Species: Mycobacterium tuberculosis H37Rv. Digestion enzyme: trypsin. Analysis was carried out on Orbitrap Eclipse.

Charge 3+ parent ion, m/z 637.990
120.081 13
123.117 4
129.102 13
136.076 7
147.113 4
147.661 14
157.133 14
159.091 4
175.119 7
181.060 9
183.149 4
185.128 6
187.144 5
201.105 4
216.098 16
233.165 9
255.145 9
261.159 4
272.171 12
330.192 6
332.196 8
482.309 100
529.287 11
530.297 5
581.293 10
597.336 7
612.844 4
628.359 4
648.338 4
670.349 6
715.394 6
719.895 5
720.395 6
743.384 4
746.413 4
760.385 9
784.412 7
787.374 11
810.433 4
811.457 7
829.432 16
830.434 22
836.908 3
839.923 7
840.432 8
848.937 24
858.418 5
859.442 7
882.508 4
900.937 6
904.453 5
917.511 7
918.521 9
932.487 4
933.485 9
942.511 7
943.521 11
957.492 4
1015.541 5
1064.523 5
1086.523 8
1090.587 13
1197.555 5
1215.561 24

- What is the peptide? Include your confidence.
  SQEEVDRWATLDPIPR, probability 99%

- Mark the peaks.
  482.309 y4, 848.937 y14++, 216.098 b2, 272.171 y2, 255.145 y2-NH3, 840.432 y14-NH3++, 597.336 y5, 811.457 y7, 175.119 y1, 839.923 y14-H2O++, 784.412 y13++, 720.395 y12++ isotope, 670.349 y11++, 719.895 y12++, 904.453 y15-NH3++, 882.508 y8, 159.091 imm(W), 612.844 y10++
Likely interfering peptide: AIFINSVWAPR, 2+, precursor 637.36. Ions: 185.128 b2, 332.196 b3, 529.287 y4, 628.359 y5, 829.432 y7, 942.511 y8